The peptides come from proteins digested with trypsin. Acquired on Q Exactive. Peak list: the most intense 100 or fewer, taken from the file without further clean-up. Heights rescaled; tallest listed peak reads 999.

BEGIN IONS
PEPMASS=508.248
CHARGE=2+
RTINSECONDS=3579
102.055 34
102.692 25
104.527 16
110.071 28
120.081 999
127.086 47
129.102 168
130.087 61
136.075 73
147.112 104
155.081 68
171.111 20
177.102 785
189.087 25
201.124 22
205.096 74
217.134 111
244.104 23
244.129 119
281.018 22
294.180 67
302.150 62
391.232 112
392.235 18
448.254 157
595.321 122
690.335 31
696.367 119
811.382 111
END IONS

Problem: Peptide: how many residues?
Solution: Number of residues: 9.

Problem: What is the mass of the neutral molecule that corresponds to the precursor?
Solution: Subtract 1.00728 from the m/z and multiply the result by 2: 1014.481 Da.

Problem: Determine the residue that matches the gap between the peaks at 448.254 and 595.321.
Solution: Spacing 147.067 -> phenylalanine (F), residue mass 147.068.

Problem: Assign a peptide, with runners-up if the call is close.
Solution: GFDTFGPFK (0.99)

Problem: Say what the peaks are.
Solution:
147.112 → y1
294.180 → y2
391.232 → y3
448.254 → y4
595.321 → y5
696.367 → y6
205.096 → b2
129.102 → y1-H2O
130.087 → y1-NH3
177.102 → a2
127.086 → internal GP-CO
155.081 → internal GP
302.150 → internal FGP
120.081 → immonium F
392.235 → y3 isotope

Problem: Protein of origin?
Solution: Flavodoxin domain-containing protein (HMPREF9195_00870, A0AA87NSW8, Treponema medium), residues 114 to 122.

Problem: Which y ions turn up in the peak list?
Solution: y1, y2, y3, y4, y5 and y6.